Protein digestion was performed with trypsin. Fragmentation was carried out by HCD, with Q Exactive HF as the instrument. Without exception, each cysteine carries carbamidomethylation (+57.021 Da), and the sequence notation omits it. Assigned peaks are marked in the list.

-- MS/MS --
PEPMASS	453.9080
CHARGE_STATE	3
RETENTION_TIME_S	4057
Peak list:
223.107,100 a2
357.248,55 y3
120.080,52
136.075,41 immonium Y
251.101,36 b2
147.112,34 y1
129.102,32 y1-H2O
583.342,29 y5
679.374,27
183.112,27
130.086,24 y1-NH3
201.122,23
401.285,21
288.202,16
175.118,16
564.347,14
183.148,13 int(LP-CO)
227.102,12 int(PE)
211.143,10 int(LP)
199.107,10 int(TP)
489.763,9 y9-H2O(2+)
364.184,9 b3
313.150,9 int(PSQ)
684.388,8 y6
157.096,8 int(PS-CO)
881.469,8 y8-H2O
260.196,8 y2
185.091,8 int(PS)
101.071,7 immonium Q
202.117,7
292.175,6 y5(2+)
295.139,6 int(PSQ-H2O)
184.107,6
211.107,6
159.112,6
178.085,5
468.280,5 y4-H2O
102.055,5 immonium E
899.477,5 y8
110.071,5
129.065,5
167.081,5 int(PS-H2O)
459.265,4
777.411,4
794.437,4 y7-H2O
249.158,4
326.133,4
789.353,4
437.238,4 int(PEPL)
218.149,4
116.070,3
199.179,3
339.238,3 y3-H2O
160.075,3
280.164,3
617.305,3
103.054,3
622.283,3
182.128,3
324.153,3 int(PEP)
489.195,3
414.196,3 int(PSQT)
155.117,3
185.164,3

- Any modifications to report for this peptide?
  No, nothing to report.

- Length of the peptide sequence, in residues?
  Peptide length = 12 residues.

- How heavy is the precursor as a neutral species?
  Mass (neutral) 1358.702 Da, computed as (m/z − 1.00728) × 3.

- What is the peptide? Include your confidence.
  SYLPSQTPEPLK
Confidence: almost certain, 99%

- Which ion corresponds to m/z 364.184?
  At m/z 364.184: b3, corresponding to the first 3 residues (SYL), charge 1+.

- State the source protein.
  Lipoxygenase 2, chloroplastic (LOX2, P38418, Arabidopsis thaliana), residues 202 to 213; number of other genes with the same peptide: 3.

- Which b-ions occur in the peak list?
  b2 and b3.